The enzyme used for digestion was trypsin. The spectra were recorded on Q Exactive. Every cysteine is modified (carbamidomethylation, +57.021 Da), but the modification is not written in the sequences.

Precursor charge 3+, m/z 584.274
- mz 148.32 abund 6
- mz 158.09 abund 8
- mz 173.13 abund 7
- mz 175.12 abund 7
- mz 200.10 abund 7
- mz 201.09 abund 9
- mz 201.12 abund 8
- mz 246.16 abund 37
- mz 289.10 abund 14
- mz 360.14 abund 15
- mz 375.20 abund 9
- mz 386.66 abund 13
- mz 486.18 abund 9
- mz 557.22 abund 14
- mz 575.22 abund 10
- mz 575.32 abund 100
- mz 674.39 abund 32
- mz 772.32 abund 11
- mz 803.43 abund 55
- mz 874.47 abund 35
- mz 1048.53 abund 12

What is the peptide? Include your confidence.
#1 CQAGSAQSSAEVTVEAR (confidence 0.99)

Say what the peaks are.
y1 175.12
y2 246.16
y3 375.20
y5 575.32
y6 674.39
y7 803.43
y8 874.47
y10 1048.53
b2 289.10
b3 360.14
b6 575.22
y1-NH3 158.09
b5-H2O 486.18
b6-H2O 557.22
int. VT-CO 173.13
int. QA 200.10
int. AE 201.09
int. VT 201.12